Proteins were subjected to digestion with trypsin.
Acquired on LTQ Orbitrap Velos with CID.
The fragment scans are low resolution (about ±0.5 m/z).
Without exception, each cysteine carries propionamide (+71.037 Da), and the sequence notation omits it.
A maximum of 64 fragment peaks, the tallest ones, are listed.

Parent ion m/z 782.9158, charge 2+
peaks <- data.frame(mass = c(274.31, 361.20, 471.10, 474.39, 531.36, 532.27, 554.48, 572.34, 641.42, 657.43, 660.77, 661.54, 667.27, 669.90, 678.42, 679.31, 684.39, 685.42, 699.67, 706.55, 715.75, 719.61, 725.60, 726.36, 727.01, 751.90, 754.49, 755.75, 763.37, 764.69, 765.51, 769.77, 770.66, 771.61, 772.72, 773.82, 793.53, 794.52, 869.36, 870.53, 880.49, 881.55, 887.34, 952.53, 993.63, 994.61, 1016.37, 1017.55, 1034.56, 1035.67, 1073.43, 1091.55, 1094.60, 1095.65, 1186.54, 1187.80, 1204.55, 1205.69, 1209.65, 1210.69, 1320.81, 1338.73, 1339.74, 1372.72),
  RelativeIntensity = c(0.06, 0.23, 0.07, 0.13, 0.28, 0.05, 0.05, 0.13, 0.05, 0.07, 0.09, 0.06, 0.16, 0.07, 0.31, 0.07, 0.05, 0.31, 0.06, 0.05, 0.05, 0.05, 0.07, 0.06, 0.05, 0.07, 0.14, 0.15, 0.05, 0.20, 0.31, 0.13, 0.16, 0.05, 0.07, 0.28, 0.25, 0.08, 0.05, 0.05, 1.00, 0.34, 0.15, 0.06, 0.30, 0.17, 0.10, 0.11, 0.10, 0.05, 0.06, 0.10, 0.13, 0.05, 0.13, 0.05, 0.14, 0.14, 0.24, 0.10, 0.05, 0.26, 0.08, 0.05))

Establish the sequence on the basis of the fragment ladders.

Charge 2+ and m/z 782.9158 put the neutral mass of the precursor at 1563.817 Da.

y series from the C-terminal end, starting value H2O + H+ (19.018):
y2 274.31: +255.29 = a gap consistent with R + V
y3 361.20: +86.89 = S
y4 474.39: +113.19 = L/I
y5 531.36: +56.97 = G
y6 678.42: +147.06 = F
y7 793.53: +115.11 = D
y8 880.49: +86.96 = S
y9 993.63: +113.14 = L/I
y10 1094.60: +100.97 = T
y11 1209.65: +115.05 = D
y12 1338.73: +129.08 = E
Between the last y ion and the whole peptide (MH+): 226.09 = a gap consistent with E + P, or L/I + L/I

With a proton (1.007) as the starting point, the b ladder from the N-terminus reads:
b 572.34: +571.33 = a gap of unknown composition
b 685.42: +113.08 = L/I
b 887.34: +201.92 = a gap consistent with A + M, or D + S, or T + T
b 1034.56: +147.22 = F
b 1091.55: +56.99 = G
b 1204.55: +113.00 = L/I
The last b ion falls 342.26 short of MH+ minus water, which corresponds to a gap consistent with R + W

These singly charged ions give only part of the sequence: {226.09}EDTLSDFGLS{255.29}. Each L may be isoleucine.

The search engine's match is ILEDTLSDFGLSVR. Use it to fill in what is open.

Gap 226.09 -> IL (226.168)
Gap 255.29 -> VR (255.170)
Calculated mass 1563.814 Da; observed 1563.817 Da.

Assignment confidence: confident, 99%
What each peak is: 274.31 y2, 361.20 y3, 474.39 y4, 531.36 y5, 532.27 y5 iso1, 572.34 b5, 657.43 a6, 667.27 b6-H2O, 669.90 y12++, 678.42 y6, 679.31 y6 iso1, 685.42 b6, 754.49 b7-H2O, 773.82 parent-H2O++, 793.53 y7, 794.52 y7 iso1, 880.49 y8, 881.55 y8 iso1, 887.34 b8, 993.63 y9, 994.61 y9 iso1, 1034.56 b9, 1035.67 b9 iso1, 1091.55 b10, 1094.60 y10, 1095.65 y10 iso1, 1186.54 b11-H2O, 1204.55 b11, 1209.65 y11, 1210.69 y11 iso1, 1320.81 y12-H2O, 1338.73 y12, 1339.74 y12 iso1, 1372.72 b13-H2O